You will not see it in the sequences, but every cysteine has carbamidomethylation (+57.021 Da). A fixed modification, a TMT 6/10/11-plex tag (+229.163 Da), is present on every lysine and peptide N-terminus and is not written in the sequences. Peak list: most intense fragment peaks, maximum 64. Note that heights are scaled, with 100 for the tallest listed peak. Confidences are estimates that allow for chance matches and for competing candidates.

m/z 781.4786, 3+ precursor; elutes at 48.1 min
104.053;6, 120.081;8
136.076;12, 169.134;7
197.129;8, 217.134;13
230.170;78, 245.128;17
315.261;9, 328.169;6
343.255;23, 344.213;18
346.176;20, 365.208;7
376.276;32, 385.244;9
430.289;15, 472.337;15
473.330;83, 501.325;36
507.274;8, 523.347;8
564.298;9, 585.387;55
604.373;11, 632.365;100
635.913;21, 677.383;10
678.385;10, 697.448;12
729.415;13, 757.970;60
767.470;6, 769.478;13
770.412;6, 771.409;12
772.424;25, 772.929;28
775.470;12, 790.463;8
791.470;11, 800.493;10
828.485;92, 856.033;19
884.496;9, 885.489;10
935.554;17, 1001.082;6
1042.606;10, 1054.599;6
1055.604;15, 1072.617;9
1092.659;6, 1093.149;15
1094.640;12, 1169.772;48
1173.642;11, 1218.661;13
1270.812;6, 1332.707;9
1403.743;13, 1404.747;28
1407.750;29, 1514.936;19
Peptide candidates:
1. LSAMPVPFTPELKPK | 99%
Modifications: only the fixed ones | Molecular formula: C102[13C]12H187N20[15N]3O26S | Calculated monoisotopic mass: 2341.4052 Da | Precursor mass error: +3.7 ppm | Neutral mass: 2341.414 Da | Order taken from the database: P7-F8, P10-E11, L12-K13
Peaks accounted for:
- 632.365: b4
- 828.485: b6
- 473.330: y2
- 230.170: cleaved tag
- 757.970: y9²⁺
- 585.387: y6²⁺
- 1169.772: y6
- 501.325: b3
- 376.276: y1
- 343.255: b1
- 635.913: y7²⁺
- 346.176: PFT internal
- 856.033: y11²⁺
- 1514.936: y9
- 245.128: PF internal
- 935.554: b13²⁺
- 472.337: y4²⁺
- 430.289: b2
- 729.415: b5
- 217.134: PF-CO internal
- 697.448: PELK internal
- 775.470: parent-H2O³⁺
- 1173.642: b9
- 604.373: a4
- 800.493: a6
- 315.261: a1
- 1072.617: b8
- 197.129: PV internal
- 120.081: Imm-F
- 169.134: PV-CO internal
- 328.169: MPV internal
- 1270.812: y7
- 1054.599: b8-H2O
- 104.053: Imm-M
Another precursor seems to contribute: NYGLLSCFK, charge 2, m/z 780.44; its peaks: b2 507.274, y2 523.347, b3 564.298, b4 677.383, y4 770.412, b5 790.463

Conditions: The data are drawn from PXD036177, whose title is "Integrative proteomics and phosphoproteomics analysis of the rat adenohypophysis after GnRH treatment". Source species: Rattus norvegicus. Sample conditions: material: adenohypophysis; multiplexed conditions: negative control and GnRH (gonadorelin) treated. The digest was prepared with trypsin. Mass spectrometer: Q Exactive HF. Fragmentation method: HCD.